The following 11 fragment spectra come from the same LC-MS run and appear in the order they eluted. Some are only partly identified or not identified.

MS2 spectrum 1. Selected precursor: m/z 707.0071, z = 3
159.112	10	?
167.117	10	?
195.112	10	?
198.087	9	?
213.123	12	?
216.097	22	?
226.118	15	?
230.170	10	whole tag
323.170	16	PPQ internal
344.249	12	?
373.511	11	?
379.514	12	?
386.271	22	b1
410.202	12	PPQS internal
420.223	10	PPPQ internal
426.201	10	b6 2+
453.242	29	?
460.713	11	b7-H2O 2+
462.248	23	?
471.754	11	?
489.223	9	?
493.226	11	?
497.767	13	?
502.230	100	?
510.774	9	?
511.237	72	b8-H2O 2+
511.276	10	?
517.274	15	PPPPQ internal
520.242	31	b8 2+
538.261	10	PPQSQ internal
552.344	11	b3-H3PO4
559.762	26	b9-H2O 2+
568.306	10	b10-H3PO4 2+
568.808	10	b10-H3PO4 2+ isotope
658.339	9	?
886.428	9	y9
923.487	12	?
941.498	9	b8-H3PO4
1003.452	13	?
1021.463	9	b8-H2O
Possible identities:
  [TMT6plex]-RPS[Phospho]GSGSTPPPPQSQSSVG 0.30
  [TMT6plex]-RPSGS[Phospho]GSTPPPPQSQSSVG 0.30
  [TMT6plex]-RPSGSGST[Phospho]PPPPQSQSSVG 0.15
  [TMT6plex]-RPSGSGS[Phospho]TPPPPQSQSSVG 0.05

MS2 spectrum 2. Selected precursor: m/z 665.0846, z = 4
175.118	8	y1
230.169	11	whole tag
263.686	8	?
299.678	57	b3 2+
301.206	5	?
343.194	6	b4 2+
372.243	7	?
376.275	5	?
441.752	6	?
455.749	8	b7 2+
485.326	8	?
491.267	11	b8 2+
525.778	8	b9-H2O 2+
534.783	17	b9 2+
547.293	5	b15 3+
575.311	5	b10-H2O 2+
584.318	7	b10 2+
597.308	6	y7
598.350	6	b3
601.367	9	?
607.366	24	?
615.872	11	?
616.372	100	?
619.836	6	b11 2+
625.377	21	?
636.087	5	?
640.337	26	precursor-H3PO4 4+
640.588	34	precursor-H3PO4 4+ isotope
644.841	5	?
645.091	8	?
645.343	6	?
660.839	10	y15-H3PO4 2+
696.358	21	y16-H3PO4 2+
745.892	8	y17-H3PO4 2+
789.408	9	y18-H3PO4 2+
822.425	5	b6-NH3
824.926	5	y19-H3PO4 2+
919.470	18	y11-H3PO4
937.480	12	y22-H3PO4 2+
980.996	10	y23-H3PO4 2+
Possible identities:
  [TMT6plex]-RPDSPGAASVASSARPGS[Phospho]VGGGPPGR at M+1 0.35
  [TMT6plex]-RPDSPGAASVASS[Phospho]ARPGSVGGGPPGR at M+1 0.30
  [TMT6plex]-RPDSPGAASVAS[Phospho]SARPGSVGGGPPGR at M+1 0.25

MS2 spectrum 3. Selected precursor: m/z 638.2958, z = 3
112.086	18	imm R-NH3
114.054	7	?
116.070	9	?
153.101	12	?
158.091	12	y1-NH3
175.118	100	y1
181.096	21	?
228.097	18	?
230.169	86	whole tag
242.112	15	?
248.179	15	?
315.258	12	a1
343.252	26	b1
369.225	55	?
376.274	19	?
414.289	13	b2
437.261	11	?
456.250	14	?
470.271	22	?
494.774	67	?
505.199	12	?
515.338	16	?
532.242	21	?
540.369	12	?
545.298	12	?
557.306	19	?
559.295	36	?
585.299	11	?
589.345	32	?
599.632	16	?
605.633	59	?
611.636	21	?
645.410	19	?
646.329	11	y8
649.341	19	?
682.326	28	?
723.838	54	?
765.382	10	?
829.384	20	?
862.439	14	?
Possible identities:
  [TMT6plex]-LAAGAGGT[Phospho]EDGGGGGGGVSR at M+1 0.25
  [TMT6plex]-M[Oxidation]GASSGGGSGSGGEASAGQR 0.05

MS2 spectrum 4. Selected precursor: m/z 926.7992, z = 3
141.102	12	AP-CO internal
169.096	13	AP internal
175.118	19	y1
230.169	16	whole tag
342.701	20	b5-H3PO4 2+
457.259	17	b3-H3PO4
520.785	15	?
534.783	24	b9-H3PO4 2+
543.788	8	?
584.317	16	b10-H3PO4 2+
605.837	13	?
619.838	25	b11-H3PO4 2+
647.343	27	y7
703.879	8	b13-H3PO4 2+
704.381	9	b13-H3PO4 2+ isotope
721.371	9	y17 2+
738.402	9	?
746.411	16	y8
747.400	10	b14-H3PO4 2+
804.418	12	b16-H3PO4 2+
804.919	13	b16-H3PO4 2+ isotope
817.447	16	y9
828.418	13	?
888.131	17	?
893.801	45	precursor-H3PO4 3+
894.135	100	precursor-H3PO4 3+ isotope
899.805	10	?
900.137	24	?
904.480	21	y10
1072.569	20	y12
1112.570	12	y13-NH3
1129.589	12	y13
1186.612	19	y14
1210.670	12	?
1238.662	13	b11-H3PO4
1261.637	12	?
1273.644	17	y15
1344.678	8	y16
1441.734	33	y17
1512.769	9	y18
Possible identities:
  [TMT6plex]-S[Phospho]ASARAPSEVAPASGGPASAVGSAAVSR at M+1 0.50
  [TMT6plex]-SAS[Phospho]ARAPSEVAPASGGPASAVGSAAVSR at M+1 0.45

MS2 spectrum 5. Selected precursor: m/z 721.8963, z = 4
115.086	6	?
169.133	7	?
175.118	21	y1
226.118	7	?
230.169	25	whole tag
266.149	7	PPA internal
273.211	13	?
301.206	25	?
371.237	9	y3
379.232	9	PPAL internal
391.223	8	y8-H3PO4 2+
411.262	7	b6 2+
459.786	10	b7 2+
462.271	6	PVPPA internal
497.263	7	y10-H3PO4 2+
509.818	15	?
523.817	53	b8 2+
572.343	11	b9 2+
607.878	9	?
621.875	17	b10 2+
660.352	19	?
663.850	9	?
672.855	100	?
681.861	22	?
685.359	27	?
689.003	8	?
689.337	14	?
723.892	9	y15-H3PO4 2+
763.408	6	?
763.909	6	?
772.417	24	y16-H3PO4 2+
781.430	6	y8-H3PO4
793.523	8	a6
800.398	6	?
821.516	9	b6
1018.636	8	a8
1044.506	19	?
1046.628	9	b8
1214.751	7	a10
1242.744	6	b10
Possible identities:
  [TMT6plex]-RPPVAAPQPVPPALTAPDGAGRS[Phospho]PVR at M+1 0.90
Modified residues: a TMT 6/10/11-plex tag on the N-terminus and phosphorylation on S23

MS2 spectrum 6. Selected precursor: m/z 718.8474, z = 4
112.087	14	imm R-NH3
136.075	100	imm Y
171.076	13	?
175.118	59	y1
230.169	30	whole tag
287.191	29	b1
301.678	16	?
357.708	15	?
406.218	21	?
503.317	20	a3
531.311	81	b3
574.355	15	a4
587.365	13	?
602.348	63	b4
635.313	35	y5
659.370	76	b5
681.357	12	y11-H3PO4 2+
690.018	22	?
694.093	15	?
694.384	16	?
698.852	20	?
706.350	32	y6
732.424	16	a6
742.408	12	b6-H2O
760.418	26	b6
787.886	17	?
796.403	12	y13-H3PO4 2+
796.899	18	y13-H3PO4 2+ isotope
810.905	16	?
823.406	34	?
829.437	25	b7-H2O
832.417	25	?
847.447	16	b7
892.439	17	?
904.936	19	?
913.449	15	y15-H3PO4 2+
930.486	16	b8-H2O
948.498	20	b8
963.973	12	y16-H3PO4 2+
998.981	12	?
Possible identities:
  [TMT6plex]-GPFAGTSTYATEYRPRT[Phospho]APAYER at M+1 0.85
  [TMT6plex]-GPFAGTSTYAT[Phospho]EYRPRTAPAYER at M+1 0.10
Modified residues: a TMT 6/10/11-plex tag on the N-terminus and phosphorylation on T17

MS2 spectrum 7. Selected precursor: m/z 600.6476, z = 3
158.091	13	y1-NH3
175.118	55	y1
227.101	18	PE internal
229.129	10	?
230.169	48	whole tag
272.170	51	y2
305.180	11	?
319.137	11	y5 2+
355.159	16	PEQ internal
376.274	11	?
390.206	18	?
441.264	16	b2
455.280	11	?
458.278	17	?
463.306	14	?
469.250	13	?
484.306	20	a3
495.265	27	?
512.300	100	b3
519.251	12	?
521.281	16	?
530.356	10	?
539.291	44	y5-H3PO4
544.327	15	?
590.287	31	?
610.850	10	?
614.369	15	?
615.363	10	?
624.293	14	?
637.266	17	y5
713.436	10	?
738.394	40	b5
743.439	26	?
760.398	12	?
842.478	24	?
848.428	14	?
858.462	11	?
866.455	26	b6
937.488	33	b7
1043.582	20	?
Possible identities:
  [TMT6plex]-PNAPEQALIPTS[Phospho]PR 0.90
  [TMT6plex]-PNAPEQALIPT[Phospho]SPR 0.05
Modified residues: a TMT 6/10/11-plex tag on the N-terminus and phosphorylation on S12
Cleavage: one end was not made by the enzyme

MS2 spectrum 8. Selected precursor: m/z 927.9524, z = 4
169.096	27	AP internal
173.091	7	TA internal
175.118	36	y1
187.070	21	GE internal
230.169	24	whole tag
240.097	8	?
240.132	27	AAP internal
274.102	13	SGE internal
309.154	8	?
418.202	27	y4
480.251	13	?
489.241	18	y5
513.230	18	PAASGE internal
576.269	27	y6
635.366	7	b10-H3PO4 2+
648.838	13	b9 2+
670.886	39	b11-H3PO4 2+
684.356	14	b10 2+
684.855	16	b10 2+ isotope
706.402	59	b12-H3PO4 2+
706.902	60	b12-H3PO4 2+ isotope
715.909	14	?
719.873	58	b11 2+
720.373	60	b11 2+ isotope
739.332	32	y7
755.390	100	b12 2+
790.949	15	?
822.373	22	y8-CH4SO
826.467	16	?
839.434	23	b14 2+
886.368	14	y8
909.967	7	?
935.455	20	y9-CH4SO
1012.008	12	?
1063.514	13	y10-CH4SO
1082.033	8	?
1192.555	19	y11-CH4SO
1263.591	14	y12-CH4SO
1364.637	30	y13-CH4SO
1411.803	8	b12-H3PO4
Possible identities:
  [TMT6plex]-GAS[Phospho]AK[TMT6plex]NTAGAAAPAASGEASVTAEQLM[Oxidation]YSAGGER at M+2 0.55
  [TMT6plex]-GASAK[TMT6plex]NT[Phospho]AGAAAPAASGEASVTAEQLM[Oxidation]YSAGGER at M+2 0.35

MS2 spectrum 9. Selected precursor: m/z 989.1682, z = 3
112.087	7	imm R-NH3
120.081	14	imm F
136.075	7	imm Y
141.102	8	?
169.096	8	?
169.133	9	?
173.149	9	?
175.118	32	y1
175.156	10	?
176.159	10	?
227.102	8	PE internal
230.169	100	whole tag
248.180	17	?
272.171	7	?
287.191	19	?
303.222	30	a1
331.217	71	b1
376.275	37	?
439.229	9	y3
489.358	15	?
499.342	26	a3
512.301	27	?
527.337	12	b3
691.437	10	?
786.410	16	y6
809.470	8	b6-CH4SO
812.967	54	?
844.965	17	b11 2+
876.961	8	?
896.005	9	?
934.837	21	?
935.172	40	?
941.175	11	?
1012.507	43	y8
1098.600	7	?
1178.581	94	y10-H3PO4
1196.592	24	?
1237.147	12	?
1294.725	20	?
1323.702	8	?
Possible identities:
  [TMT6plex]-TPVM[Oxidation]AQLETK[TMT6plex]DPS[Phospho]PESFIYTR at M+1 0.90
Modified residues: a TMT 6/10/11-plex tag on the N-terminus, oxidation on M4, a TMT 6/10/11-plex tag on K10 and phosphorylation on S13
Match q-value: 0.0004

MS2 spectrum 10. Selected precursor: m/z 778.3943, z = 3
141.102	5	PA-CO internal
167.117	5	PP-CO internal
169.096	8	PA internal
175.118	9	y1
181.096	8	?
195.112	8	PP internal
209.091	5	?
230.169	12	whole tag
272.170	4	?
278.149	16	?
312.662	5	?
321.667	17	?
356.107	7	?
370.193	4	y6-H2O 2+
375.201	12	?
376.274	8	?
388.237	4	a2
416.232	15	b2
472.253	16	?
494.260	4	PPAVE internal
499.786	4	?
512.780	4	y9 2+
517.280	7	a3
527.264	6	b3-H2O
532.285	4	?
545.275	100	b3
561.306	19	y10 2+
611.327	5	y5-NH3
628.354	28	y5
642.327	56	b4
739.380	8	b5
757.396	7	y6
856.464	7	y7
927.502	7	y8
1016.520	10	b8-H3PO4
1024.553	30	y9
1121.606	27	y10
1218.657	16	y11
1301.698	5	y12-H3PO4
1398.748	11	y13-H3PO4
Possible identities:
  [TMT6plex]-GEEPPPPT[Phospho]PPPAVEPLGWR at M+1 0.99
Modified residues: a TMT 6/10/11-plex tag on the N-terminus and phosphorylation on T8
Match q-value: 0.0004

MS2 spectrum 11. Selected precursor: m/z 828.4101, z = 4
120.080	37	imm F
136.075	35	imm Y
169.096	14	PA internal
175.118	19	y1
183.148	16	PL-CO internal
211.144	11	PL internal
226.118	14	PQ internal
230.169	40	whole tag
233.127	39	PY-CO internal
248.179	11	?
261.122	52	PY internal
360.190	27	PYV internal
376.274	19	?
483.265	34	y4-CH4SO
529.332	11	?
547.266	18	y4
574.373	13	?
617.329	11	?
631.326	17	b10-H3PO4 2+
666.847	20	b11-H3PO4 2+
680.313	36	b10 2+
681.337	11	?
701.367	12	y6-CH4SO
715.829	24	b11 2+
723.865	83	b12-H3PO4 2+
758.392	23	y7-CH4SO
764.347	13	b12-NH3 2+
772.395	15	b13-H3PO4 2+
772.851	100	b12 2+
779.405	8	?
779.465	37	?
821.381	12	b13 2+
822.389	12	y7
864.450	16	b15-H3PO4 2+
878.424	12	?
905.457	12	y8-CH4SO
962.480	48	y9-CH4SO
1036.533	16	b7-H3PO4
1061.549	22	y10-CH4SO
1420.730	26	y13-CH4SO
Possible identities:
  [TMT6plex]-THRVS[Phospho]EDGPAANPLAPYVVGFGFAPQM[Oxidation]R at M+1 0.70
  [TMT6plex]-T[Phospho]HRVSEDGPAANPLAPYVVGFGFAPQM[Oxidation]R at M+1 0.20

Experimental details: In terms of species, the sample is from Chlamydomonas reinhardtii. Proteins were cut into peptides with trypsin. Ion dissociation was performed by HCD.